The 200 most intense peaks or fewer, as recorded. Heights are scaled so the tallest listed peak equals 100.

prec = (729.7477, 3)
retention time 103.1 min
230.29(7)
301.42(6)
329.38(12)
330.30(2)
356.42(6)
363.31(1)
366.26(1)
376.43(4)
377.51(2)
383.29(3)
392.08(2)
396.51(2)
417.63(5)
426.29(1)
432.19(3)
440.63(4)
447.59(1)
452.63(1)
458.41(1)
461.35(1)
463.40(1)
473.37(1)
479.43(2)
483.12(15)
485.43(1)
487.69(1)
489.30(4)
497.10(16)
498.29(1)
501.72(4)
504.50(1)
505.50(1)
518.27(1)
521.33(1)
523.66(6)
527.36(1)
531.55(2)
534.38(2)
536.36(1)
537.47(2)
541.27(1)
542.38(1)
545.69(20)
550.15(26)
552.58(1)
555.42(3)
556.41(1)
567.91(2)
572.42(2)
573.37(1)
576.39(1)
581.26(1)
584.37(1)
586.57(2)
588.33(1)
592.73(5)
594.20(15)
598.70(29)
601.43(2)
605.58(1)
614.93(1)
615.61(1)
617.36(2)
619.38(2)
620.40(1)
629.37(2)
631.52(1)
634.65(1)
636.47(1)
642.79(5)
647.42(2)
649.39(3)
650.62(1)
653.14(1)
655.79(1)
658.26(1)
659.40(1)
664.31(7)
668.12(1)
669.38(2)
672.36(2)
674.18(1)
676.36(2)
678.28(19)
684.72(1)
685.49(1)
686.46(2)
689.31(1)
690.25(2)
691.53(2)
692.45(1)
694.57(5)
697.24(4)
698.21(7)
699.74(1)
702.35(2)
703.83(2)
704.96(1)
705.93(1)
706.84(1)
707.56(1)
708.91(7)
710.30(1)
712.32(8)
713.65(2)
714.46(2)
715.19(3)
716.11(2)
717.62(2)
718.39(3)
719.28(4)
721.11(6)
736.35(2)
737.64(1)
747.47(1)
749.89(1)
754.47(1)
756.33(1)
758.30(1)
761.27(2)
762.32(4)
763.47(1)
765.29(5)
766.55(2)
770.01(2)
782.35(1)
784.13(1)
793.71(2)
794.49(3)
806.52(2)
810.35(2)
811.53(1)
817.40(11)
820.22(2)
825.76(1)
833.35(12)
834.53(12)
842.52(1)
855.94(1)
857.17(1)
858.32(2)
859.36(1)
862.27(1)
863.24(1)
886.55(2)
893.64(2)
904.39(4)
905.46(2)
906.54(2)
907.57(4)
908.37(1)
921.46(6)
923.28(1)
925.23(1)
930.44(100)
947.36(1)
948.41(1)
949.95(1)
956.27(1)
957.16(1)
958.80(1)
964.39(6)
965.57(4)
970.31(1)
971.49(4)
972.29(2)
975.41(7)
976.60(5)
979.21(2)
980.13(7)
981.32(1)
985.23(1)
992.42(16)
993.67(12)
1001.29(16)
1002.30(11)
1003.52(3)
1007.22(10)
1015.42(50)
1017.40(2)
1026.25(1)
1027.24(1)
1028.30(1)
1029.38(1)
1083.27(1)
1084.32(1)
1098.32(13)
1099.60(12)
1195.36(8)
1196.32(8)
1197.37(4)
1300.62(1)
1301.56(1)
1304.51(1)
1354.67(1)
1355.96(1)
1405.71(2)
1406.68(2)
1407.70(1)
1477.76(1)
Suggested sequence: (+229.16)-VPERAPLPPPAPSQFQAR
Estimated probability: 99%
Molecular formula: C97[13C]4H160N27[15N]O26; Calculated mass: 2186.2163 Da; Precursor error: +2.3 ppm; Matched intensity: 45%; Bond coverage: 11 of 17; From protein: Neurosecretory protein VGF (VGF, O15240); Protein positions: 217-234; Measured neutral mass: 2186.221 Da; Order not fixed by the main ion series: P2-E3, R4-A5, P6-L7, P12-F15
Peaks accounted for: 833.35 y(7), 904.39 y(8), 1001.29 y(9), 1098.32 y(10), 550.15 y(10) 2+, 1195.36 y(11), 598.70 y(11) 2+, 1405.71 y(13), 817.40 y(15) 2+, 930.44 y(17) 2+, 992.42 b(7), 497.10 b(7) 2+, 545.69 b(8) 2+, 594.20 b(9) 2+, 678.28 b(11) 2+, 907.57 b(15) 2+, 971.49 b(16) 2+, 1007.22 b(17) 2+, 765.29 b(5)-NH3, 975.41 b(7)-NH3, 905.46 y(8) isotope, 976.60 b(7)-NH3 isotope, 1002.30 y(9) isotope, 1196.32 y(11) isotope, 1406.68 y(13) isotope

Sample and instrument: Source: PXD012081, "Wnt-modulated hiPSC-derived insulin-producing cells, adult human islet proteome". This one is from Homo sapiens. Conditions of this sample: run type: fraction series; material: hiPSC-derived pancreatic endocrine cells and adult pancreatic islets (mixed in TMT pool); extract: basic pH reversed-phase peptide fraction. Proteins were digested with trypsin. Precursors were fragmented using CID; instrument: Orbitrap Fusion. Fragment tolerance: 0.5 m/z.